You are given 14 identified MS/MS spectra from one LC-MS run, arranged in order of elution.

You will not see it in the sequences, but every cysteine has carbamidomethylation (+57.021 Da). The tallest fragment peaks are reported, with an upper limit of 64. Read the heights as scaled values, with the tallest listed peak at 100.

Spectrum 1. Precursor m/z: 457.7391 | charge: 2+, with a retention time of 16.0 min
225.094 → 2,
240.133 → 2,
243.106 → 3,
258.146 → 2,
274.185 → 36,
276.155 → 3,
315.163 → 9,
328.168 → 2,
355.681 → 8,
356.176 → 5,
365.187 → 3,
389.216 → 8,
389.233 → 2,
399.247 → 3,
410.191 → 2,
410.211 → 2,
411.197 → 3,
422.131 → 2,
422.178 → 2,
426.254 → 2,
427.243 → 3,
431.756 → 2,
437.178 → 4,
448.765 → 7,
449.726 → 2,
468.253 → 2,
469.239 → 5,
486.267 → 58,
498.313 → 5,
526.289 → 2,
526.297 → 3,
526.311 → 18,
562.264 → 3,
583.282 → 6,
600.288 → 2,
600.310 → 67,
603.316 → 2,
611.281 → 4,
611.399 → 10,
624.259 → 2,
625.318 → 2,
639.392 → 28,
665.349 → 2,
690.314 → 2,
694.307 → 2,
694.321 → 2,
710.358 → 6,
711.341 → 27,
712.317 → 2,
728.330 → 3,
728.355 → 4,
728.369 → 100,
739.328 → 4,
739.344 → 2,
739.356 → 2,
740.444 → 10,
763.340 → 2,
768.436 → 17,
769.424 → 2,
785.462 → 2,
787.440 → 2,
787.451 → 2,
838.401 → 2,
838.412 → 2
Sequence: SVQNPDVR - 0.99
Modified residues: none; Precursor error: +2.1 ppm; Share of listed intensity explained: 64%; Backbone bonds with an ion: 5 of 7
Peak assignments:
* 274.185 = y2
* 389.216 = y3
* 486.267 = y4
* 600.310 = y5
* 728.369 = y6
* 315.163 = b3
* 468.253 = y4-H2O
* 469.239 = y4-NH3
* 583.282 = y5-NH3
* 710.358 = y6-H2O
* 711.341 = y6-NH3
* 355.681 = y6-H2O++
* 356.176 = y6-NH3++
* 411.197 = b4-H2O
* 624.259 = b6-NH3

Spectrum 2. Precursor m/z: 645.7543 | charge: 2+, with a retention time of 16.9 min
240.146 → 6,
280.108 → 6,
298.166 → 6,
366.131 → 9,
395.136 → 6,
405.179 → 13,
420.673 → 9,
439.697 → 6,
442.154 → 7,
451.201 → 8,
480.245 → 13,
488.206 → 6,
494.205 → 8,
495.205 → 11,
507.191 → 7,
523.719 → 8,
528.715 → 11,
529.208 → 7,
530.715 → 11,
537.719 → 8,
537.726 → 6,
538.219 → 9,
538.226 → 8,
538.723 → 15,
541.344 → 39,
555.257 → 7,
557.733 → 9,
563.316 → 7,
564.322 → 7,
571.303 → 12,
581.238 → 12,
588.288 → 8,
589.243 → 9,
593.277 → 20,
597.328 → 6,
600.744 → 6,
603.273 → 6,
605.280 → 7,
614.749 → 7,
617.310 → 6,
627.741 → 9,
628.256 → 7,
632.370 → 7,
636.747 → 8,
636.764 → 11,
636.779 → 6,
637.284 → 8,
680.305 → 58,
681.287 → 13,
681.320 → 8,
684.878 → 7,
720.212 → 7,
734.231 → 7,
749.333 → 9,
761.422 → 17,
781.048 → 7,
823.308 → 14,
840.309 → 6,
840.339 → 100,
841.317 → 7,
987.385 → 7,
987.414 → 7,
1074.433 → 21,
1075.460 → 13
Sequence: ESSFCSTCGQK - 0.99
Modified residues: only the fixed ones; Precursor error: -5.9 ppm; Share of listed intensity explained: 40%; Backbone bonds with an ion: 6 of 10
Peak assignments:
* 593.277 = y5
* 680.305 = y6
* 840.339 = y7
* 420.673 = y7++
* 987.414 = y8
* 494.205 = y8++
* 1074.433 = y9
* 537.719 = y9++
* 581.238 = y10++
* 823.308 = y7-NH3
* 528.715 = y9-H2O++
* 529.208 = y9-NH3++
* 636.747 = parent-H2O++
* 538.219 = y9++ isotope
* 538.226 = y9++ isotope

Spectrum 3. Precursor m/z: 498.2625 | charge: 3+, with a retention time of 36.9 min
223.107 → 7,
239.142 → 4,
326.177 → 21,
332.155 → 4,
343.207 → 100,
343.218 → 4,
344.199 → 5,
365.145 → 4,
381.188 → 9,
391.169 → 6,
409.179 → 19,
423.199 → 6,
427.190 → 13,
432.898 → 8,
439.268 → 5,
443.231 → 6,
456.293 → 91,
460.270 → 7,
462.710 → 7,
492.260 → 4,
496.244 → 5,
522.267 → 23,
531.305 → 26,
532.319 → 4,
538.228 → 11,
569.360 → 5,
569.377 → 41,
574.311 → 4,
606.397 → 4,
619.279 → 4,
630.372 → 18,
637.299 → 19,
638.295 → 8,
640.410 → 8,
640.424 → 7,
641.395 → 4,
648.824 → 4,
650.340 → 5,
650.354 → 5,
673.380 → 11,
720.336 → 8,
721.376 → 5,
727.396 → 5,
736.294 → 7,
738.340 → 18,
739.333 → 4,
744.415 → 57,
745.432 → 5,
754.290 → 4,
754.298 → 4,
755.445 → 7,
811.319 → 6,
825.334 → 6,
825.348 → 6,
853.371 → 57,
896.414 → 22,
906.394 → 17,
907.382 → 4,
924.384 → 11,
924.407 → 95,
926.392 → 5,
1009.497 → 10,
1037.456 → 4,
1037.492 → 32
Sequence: TIIQLANFGMQEK - 0.85
Modified residues: none; Precursor error: -6.6 ppm; Share of listed intensity explained: 25%; Backbone bonds with an ion: 4 of 12
Peak assignments:
* 739.333 = y6
* 853.371 = y7
* 427.190 = y7++
* 924.407 = y8
* 462.710 = y8++
* 1037.492 = y9
* 569.360 = b5
* 906.394 = y8-H2O
* 907.382 = y8-NH3
* 492.260 = parent-H2O+++

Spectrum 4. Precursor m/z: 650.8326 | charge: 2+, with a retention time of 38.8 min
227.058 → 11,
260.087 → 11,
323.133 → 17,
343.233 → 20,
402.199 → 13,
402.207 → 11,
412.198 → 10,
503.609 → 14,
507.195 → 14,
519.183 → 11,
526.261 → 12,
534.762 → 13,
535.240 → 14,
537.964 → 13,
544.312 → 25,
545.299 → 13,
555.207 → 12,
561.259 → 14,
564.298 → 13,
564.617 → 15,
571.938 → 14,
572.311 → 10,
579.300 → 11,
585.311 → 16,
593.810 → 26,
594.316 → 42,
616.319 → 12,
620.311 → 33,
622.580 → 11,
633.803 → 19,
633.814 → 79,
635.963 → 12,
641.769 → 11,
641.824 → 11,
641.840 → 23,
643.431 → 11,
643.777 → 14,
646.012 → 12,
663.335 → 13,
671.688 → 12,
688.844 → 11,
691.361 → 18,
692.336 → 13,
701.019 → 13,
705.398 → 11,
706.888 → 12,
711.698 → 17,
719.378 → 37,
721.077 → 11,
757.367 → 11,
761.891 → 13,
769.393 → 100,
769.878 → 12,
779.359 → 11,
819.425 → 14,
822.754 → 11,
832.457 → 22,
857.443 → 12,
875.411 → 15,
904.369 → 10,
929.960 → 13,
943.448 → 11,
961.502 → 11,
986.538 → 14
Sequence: NPQEIVDMVQK - 0.99
Modified residues: none; Precursor error: +1.0 ppm; Share of listed intensity explained: 17%; Backbone bonds with an ion: 5 of 10
Peak assignments:
* 620.311 = y5
* 719.378 = y6
* 832.457 = y7
* 961.502 = y8
* 593.810 = y10++
* 323.133 = b3-NH3
* 663.335 = b6-H2O
* 779.359 = b7-NH3
* 641.824 = parent-H2O++

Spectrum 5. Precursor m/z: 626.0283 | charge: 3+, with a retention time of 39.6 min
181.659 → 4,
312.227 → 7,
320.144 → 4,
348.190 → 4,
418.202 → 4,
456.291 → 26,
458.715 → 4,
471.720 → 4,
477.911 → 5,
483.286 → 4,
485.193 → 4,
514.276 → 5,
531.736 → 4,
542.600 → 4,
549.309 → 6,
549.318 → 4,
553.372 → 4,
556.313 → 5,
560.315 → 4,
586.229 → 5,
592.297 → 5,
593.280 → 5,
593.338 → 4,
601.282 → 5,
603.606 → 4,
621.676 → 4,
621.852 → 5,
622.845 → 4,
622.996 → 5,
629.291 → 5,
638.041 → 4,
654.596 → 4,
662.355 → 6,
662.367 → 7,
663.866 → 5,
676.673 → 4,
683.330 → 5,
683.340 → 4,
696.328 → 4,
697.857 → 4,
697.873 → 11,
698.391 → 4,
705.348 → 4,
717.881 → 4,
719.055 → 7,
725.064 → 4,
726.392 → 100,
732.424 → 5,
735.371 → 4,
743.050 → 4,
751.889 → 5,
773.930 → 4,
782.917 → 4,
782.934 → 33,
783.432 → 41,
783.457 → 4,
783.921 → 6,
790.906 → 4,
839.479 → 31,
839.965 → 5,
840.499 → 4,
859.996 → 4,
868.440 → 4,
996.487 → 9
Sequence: VVIIGATNRPNAVDPALR - 0.90
Modified residues: none; Precursor error: -3.2 ppm; Share of listed intensity explained: 53%; Backbone bonds with an ion: 6 of 17
Peak assignments:
* 456.291 = y4
* 662.355 = y12++
* 697.873 = y13++
* 726.392 = y14++
* 782.934 = y15++
* 839.479 = y16++
* 312.227 = b3
* 553.372 = b6
* 717.881 = y14-NH3++
* 773.930 = y15-H2O++
* 783.432 = y15++ isotope

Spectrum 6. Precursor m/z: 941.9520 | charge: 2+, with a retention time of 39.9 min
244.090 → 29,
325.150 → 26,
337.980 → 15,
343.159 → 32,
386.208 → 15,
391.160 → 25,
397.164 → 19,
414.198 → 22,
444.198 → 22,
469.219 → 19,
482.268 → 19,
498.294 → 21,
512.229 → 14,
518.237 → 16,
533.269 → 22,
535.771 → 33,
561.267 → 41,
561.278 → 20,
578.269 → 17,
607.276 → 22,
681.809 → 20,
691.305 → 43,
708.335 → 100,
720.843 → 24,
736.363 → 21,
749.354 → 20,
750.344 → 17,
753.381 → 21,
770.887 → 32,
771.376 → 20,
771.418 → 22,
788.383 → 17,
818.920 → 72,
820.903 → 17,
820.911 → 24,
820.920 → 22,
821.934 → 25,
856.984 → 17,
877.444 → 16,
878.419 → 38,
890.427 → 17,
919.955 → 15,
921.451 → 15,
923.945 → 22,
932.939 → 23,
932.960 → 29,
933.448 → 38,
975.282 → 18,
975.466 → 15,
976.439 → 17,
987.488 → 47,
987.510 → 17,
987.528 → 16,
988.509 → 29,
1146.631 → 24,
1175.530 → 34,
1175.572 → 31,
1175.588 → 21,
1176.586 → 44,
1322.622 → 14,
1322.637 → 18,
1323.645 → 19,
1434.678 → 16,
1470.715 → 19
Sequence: ENVAFFSTPHEAAYATK - 0.99
Modified residues: none; Precursor error: -0.1 ppm; Share of listed intensity explained: 46%; Backbone bonds with an ion: 10 of 16
Peak assignments:
* 482.268 = y4
* 753.381 = y7
* 890.427 = y8
* 987.488 = y9
* 1175.572 = y11
* 1322.637 = y12
* 770.887 = y14++
* 877.444 = y16++
* 244.090 = b2
* 343.159 = b3
* 414.198 = b4
* 561.267 = b5
* 708.335 = b6
* 736.363 = y7-NH3
* 535.771 = y10-H2O++
* 325.150 = b3-H2O
* 397.164 = b4-NH3
* 691.305 = b6-NH3
* 878.419 = b8-H2O
* 975.466 = b9-H2O
* 976.439 = b9-NH3
* 533.269 = a5
* 932.939 = parent-H2O++
* 933.448 = parent-NH3++
* 1323.645 = y12 isotope

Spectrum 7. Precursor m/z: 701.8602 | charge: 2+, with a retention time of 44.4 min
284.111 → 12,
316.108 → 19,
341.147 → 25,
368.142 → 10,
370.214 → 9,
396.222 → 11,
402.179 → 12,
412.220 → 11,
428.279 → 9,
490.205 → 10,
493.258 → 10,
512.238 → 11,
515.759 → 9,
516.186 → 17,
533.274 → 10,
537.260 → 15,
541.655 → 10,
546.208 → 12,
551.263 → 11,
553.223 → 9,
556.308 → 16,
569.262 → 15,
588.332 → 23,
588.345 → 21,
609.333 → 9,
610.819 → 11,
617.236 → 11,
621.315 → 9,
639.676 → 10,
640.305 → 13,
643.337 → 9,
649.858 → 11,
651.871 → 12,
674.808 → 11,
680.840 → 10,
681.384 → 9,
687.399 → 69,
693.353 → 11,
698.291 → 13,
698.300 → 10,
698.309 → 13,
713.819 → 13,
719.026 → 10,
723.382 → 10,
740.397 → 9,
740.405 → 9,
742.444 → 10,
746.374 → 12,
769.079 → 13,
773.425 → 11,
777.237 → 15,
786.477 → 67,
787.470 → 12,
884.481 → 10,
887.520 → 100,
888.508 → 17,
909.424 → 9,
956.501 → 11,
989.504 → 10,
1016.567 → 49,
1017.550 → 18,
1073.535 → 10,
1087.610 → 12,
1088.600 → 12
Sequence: ADEAETVVNDVIK - 0.99
Modified residues: none; Precursor error: +5.1 ppm; Share of listed intensity explained: 37%; Backbone bonds with an ion: 6 of 12
Peak assignments:
* 588.332 = y5
* 687.399 = y6
* 786.477 = y7
* 887.520 = y8
* 1016.567 = y9
* 1087.610 = y10
* 516.186 = b5
* 617.236 = b6
* 698.300 = b7-H2O
* 693.353 = parent-NH3++

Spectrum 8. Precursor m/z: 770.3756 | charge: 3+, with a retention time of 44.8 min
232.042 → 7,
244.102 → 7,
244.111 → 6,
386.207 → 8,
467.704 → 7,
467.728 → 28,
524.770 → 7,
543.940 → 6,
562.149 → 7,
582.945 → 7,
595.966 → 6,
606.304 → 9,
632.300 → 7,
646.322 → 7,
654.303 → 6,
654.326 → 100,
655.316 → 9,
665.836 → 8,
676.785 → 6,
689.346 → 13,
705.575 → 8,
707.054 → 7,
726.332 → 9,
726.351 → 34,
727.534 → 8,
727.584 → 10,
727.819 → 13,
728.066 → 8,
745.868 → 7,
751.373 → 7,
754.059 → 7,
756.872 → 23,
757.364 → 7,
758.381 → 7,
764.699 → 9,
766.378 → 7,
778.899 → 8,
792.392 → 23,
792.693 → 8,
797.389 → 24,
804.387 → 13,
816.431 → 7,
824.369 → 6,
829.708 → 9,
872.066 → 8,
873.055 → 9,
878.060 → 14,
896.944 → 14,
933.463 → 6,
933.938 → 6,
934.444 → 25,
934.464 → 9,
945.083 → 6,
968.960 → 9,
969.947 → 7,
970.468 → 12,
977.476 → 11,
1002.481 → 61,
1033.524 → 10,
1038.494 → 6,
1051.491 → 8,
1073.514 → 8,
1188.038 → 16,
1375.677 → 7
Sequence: GWINYRPDPYIHAPMTYSK - 0.90
Modified residues: none; Precursor error: -2.1 ppm; Share of listed intensity explained: 49%; Backbone bonds with an ion: 6 of 18
Peak assignments:
* 726.351 = y6
* 797.389 = y7
* 934.444 = y8
* 467.728 = y8++
* 654.326 = y11++
* 1033.524 = y17++
* 689.346 = y17+++
* 244.111 = b2
* 1002.481 = b8
* 1375.677 = b11
* 756.872 = b12++
* 792.392 = b13++
* 1038.494 = b17++
* 751.373 = y13-H2O++
* 1073.514 = b18-NH3++
* 764.699 = parent-NH3+++

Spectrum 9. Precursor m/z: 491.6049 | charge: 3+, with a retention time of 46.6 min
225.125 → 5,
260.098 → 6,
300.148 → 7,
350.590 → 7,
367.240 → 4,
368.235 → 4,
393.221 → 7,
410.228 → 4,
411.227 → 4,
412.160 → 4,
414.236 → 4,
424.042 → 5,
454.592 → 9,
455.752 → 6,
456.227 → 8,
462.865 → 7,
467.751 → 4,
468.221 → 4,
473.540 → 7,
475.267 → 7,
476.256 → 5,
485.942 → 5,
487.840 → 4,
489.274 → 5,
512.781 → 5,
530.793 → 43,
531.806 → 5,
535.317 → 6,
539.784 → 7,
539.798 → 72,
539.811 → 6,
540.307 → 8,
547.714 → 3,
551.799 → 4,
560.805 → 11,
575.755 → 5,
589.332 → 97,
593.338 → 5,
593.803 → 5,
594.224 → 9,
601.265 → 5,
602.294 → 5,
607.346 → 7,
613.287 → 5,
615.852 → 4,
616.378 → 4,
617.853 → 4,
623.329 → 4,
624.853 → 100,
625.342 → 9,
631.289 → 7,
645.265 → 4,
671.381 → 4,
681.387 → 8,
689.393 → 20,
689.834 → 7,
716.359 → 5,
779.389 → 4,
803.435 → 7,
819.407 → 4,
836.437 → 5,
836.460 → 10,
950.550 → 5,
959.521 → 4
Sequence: (pyro)-QLAVEIFKREEK - 0.95
Modified residues: cyclisation to pyroglutamate on the N-terminus; Precursor error: -7.2 ppm; Share of listed intensity explained: 56%; Backbone bonds with an ion: 6 of 11
Peak assignments:
* 689.393 = y5
* 836.460 = y6
* 539.798 = y8++
* 589.332 = y9++
* 393.221 = y9+++
* 624.853 = y10++
* 681.387 = y11++
* 225.125 = b2
* 671.381 = y5-H2O
* 530.793 = y8-H2O++
* 615.852 = y10-H2O++

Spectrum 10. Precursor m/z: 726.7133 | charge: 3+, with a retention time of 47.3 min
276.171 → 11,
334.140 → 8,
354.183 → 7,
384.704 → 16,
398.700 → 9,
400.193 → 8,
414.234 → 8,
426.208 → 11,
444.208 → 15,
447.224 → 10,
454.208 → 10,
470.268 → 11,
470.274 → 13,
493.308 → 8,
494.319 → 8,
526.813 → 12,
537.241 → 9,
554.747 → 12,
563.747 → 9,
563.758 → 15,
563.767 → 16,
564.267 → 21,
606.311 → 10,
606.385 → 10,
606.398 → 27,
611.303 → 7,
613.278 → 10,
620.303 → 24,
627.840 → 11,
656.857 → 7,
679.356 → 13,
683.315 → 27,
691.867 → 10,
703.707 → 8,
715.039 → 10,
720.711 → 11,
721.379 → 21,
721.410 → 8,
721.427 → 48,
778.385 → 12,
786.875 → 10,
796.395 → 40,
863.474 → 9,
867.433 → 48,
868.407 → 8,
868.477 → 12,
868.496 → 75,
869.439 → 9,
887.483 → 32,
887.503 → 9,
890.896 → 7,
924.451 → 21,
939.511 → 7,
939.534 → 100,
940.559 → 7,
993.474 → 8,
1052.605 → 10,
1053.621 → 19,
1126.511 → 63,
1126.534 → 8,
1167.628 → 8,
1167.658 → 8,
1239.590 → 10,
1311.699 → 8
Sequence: AASSHTGALAGSDIAFDLAFKK - 0.99
Modified residues: none; Precursor error: +2.9 ppm; Share of listed intensity explained: 68%; Backbone bonds with an ion: 13 of 21
Peak assignments:
* 493.308 = y4
* 606.398 = y5
* 721.427 = y6
* 868.496 = y7
* 939.534 = y8
* 470.268 = y8++
* 1052.605 = y9
* 526.813 = y9++
* 1167.628 = y10
* 627.840 = y11++
* 1311.699 = y12
* 691.867 = y13++
* 679.356 = y20+++
* 454.208 = b5
* 683.315 = b8
* 796.395 = b9
* 398.700 = b9++
* 867.433 = b10
* 924.451 = b11
* 1126.511 = b13
* 563.758 = b13++
* 1239.590 = b14
* 620.303 = b14++
* 786.875 = b17++
* 537.241 = b6-H2O
* 778.385 = b9-H2O
* 993.474 = b12-H2O
* 554.747 = b13-H2O++
* 611.303 = b14-H2O++
* 426.208 = a5
* 720.711 = parent-H2O+++
* 276.171 = FK internal
* 334.140 = AFD internal
* 447.224 = DIAF internal

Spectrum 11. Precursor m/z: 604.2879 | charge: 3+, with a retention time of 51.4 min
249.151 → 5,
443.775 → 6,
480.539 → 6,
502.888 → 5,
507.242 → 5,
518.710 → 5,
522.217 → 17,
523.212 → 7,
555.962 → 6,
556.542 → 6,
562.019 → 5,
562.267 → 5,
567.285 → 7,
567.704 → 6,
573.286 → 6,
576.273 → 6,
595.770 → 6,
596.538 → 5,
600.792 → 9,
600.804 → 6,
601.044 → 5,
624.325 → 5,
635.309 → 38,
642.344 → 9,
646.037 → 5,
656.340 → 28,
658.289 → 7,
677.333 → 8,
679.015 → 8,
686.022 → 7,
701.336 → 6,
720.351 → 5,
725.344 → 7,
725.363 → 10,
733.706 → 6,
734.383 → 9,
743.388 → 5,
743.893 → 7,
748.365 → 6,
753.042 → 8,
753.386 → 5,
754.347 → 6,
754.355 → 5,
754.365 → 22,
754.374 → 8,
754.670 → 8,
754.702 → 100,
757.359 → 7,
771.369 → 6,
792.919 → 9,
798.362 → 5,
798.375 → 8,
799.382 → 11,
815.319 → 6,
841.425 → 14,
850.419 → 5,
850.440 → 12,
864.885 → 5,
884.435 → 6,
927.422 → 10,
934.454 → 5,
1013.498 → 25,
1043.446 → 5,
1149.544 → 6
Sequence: IEHLYIDEYIEDMK - 0.90
Modified residues: none; Precursor error: -4.2 ppm; Share of listed intensity explained: 22%; Backbone bonds with an ion: 5 of 13
Peak assignments:
* 522.217 = y4
* 635.309 = y5
* 798.375 = y6
* 927.422 = y7
* 656.340 = b5
* 884.435 = b7
* 1013.498 = b8
* 507.242 = b8++

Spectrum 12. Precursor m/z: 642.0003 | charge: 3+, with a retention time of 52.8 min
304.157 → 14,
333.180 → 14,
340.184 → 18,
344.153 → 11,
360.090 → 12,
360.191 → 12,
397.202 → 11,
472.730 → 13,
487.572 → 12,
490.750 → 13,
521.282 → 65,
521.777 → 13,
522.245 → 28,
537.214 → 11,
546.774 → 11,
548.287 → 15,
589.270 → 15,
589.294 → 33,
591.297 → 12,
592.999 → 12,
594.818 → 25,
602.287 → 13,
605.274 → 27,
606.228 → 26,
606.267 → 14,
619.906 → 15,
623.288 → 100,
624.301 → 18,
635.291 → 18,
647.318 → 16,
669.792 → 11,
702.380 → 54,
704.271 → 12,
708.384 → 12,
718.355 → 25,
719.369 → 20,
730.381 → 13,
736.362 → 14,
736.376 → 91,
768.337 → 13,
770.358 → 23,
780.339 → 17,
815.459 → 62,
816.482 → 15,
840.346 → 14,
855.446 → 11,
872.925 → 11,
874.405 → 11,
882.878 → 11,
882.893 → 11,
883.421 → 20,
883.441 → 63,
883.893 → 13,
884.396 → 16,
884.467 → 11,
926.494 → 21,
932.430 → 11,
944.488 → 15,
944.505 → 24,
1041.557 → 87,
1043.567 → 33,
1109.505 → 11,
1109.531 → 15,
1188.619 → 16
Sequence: AGHGAQTIFPELIIDGER - 0.99
Modified residues: none; Precursor error: -3.1 ppm; Share of listed intensity explained: 57%; Backbone bonds with an ion: 9 of 17
Peak assignments:
* 304.157 = y2
* 589.294 = y5
* 702.380 = y6
* 815.459 = y7
* 944.505 = y8
* 1041.557 = y9
* 521.282 = y9++
* 1188.619 = y10
* 594.818 = y10++
* 522.245 = b6
* 623.288 = b7
* 736.376 = b8
* 883.441 = b9
* 490.750 = b10++
* 1109.531 = b11
* 344.153 = y3-NH3
* 926.494 = y8-H2O
* 605.274 = b7-H2O
* 606.267 = b7-NH3
* 718.355 = b8-H2O
* 855.446 = a9
* 340.184 = PEL internal

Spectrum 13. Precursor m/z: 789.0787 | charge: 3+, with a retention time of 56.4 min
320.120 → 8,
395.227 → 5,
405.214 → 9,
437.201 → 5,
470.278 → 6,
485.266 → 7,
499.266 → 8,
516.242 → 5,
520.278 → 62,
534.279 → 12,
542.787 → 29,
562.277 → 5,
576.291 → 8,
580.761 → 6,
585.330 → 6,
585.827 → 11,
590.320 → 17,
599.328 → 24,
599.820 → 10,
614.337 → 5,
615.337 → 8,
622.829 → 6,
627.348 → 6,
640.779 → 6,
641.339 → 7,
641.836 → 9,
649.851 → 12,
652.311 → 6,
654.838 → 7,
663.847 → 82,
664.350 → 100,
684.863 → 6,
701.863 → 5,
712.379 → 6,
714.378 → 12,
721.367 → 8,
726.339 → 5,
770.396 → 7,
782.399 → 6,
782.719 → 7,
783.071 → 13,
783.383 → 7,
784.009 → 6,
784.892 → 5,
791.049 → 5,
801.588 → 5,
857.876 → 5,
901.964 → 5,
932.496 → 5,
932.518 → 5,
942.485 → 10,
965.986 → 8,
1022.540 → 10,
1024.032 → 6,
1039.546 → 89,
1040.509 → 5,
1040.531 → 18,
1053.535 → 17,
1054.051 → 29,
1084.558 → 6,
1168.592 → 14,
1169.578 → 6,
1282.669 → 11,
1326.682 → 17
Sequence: MKPIHYNLSLEPDLTAFTFK - 0.99
Modified residues: none; Precursor error: -1.9 ppm; Share of listed intensity explained: 67%; Backbone bonds with an ion: 10 of 19
Peak assignments:
* 395.227 = y3
* 714.378 = y6
* 942.485 = y8
* 1039.546 = y9
* 520.278 = y9++
* 1168.592 = y10
* 641.339 = y11++
* 684.863 = y12++
* 1053.535 = y18++
* 470.278 = b4
* 770.396 = b6
* 499.266 = b8++
* 1084.558 = b9
* 542.787 = b9++
* 599.328 = b10++
* 1326.682 = b11
* 663.847 = b11++
* 712.379 = b12++
* 1022.540 = y9-NH3
* 576.291 = y10-NH3++
* 590.320 = b5-NH3
* 534.279 = b9-NH3++
* 654.838 = b11-H2O++
* 783.071 = parent-H2O+++
* 641.836 = y11++ isotope
* 664.350 = b11++ isotope

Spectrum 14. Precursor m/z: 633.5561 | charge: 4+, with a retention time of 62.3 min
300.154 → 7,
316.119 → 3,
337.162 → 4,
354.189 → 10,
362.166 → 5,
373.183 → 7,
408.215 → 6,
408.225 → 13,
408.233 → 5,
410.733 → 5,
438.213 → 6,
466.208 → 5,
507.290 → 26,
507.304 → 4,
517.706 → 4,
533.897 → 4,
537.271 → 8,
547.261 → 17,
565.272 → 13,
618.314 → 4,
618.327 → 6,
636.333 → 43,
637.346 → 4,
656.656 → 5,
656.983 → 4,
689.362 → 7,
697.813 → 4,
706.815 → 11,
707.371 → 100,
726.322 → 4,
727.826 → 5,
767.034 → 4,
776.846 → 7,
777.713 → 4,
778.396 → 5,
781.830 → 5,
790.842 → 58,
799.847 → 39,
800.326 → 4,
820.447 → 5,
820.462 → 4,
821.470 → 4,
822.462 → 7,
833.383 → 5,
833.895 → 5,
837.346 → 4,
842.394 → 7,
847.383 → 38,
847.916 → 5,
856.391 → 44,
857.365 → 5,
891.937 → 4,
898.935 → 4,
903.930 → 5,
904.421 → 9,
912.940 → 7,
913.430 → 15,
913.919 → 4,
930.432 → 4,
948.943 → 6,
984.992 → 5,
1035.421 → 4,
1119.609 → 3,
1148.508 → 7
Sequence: EAGAHVPSTYDHFGELIAEVFNK - 0.99
Modified residues: none; Precursor error: -6.9 ppm; Share of listed intensity explained: 72%; Backbone bonds with an ion: 11 of 22
Peak assignments:
* 408.225 = y3
* 507.290 = y4
* 636.333 = y5
* 707.371 = y6
* 354.189 = y6++
* 820.462 = y7
* 410.733 = y7++
* 1119.609 = y10
* 891.937 = y15++
* 777.713 = y21+++
* 466.208 = b5
* 565.272 = b6
* 706.815 = b13++
* 799.847 = b15++
* 856.391 = b16++
* 912.940 = b17++
* 618.327 = y5-H2O
* 689.362 = y6-H2O
* 547.261 = b6-H2O
* 697.813 = b13-H2O++
* 726.322 = b14-H2O++
* 790.842 = b15-H2O++
* 847.383 = b16-H2O++
* 903.930 = b17-H2O++
* 438.213 = a5
* 300.154 = GEL internal
* 337.162 = AGAH internal
* 821.470 = y7 isotope

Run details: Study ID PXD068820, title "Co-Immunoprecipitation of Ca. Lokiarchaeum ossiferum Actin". The specimen is from Candidatus Lokiarchaeum ossiferum. Conditions of this sample: material: formaldehyde-crosslinked cell lysate; treatment: IgG beads (control); extract: immunoprecipitation, on-bead digest. The proteins underwent trypsin digestion. Data acquired on timsTOF HT.